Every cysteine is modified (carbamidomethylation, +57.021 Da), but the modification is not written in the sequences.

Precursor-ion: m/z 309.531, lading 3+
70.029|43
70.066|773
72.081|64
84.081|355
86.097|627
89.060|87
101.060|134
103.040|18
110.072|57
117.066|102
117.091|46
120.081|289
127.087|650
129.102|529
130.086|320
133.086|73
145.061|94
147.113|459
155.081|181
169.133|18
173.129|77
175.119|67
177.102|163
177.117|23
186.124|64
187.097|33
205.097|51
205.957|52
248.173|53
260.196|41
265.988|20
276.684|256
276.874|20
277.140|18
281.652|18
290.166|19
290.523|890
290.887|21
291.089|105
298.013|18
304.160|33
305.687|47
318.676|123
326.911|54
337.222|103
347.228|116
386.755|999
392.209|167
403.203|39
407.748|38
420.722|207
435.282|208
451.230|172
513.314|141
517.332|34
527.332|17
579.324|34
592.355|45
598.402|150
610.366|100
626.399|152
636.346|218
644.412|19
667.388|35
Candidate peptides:
- GPVRGISIK 99%
Molecular formula: C41H75N13O11
Intensity explained: 64%
Cleavages seen: 7 of 8
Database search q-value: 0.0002
Source protein: Small ribosomal subunit protein eS17 (RPS17, P08708)
Taxon: Homo sapiens
Order not fixed by the main ion series: G5-I6
Peak identities:
70.066  P immonium
72.081  V immonium
84.081  K-NH3 immonium
86.097  L/I immonium
127.087  a2
129.102  y1-H2O
130.086  y1-NH3
147.113  y1
155.081  b2
260.196  y2
290.523  y8^3
337.222  y6^2
347.228  y3
386.755  y7^2
435.282  y8^2
517.332  y5
610.366  int. PVRGIS
667.388  b7

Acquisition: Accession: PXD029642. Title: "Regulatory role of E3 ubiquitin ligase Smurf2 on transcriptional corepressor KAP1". Sample source (organism): Homo sapiens. HEK293T cells co-transfected (PEI); NP-40 lysis; anti-FLAG (or anti-MYC) immunoprecipitation; urea elution; LC-MS/MS on Q Exactive; Proteome Discoverer searches including GlyGly (ubiquitin remnant) and phospho modifications. Sample conditions: strain: HEK293T; material: cells; genotype: FLAG-KAP1 overexpression. Protein digestion was performed with trypsin. Instrument: Q Exactive (fragmentation by HCD).